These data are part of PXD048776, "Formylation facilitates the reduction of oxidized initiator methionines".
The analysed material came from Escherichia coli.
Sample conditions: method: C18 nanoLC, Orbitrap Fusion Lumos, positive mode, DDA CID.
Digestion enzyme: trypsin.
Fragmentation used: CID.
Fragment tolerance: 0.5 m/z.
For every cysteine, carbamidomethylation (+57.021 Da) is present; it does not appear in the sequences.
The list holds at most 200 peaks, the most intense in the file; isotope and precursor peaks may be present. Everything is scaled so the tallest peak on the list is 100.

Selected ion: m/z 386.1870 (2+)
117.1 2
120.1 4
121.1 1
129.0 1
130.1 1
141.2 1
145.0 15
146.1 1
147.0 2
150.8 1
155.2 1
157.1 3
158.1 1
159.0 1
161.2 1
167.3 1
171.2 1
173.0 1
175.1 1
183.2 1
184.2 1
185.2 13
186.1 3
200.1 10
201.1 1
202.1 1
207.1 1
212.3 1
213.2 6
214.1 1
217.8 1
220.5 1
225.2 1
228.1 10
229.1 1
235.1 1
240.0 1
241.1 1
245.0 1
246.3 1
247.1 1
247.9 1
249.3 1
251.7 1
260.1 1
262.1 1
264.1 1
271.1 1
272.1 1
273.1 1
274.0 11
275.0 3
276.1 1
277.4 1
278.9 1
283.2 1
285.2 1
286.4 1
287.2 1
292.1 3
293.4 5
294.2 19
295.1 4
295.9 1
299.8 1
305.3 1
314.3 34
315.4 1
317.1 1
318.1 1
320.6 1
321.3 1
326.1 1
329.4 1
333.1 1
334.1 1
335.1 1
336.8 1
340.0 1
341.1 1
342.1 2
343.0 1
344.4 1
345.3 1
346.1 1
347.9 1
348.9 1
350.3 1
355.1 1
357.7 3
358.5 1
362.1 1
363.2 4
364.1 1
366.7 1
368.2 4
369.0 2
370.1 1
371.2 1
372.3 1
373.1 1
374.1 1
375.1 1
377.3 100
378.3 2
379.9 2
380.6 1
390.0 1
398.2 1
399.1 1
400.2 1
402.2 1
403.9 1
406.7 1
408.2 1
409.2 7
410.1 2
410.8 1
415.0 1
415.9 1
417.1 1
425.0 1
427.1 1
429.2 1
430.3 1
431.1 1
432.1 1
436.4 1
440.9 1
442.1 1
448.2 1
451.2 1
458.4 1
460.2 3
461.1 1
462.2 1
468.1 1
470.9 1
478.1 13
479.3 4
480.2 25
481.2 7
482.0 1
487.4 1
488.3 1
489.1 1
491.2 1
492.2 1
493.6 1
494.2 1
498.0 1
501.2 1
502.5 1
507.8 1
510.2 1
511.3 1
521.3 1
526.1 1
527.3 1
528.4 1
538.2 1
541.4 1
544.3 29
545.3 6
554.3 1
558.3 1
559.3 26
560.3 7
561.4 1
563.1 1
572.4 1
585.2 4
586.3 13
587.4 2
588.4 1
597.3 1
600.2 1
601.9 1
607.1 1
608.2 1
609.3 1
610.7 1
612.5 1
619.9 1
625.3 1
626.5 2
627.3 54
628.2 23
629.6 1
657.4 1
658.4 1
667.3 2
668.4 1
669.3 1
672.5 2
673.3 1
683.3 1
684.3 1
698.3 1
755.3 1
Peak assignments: nothing assigned
Interpretation: no confident match